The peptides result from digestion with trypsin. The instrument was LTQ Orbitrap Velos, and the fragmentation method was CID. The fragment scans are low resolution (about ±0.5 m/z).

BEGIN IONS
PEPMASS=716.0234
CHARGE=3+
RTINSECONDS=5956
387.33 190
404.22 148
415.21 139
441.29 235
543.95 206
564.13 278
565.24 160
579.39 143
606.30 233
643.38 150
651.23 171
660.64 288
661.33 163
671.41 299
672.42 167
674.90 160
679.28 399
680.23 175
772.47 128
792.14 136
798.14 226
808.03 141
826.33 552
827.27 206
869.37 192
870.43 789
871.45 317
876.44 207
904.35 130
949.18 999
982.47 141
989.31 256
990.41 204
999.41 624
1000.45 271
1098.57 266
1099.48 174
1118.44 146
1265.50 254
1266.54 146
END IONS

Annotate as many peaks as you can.
y4 at 564.13, y5 at 679.28, y6 at 826.33, y7 at 989.31, y8 at 1118.44, y9 at 1265.50, y14(2+) at 949.18, b3 at 387.33, b5 at 671.41, b9(2+) at 579.39, b10(2+) at 660.64, b12(2+) at 792.14, a5 at 643.38, b7(2+) or b10(3+) at 441.29, b5 isotope at 672.42, y5 isotope at 680.23, y6 isotope at 827.27, y7 isotope at 990.41, y9 isotope at 1266.54

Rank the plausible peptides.
LK(+8)HFHPLFEYFDYESR(+10) (99%)

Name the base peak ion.
Assignment for m/z 949.18: y14(2+), i.e. the last 14 residues (HFHPLFEYFDYESR), charge 2+.

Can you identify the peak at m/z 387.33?
m/z 387.33: b3, the first 3 residues (LKH), charge 1+.

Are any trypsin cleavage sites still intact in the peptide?
Zero.

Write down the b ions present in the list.
b3, b5, b9, b10 and b12.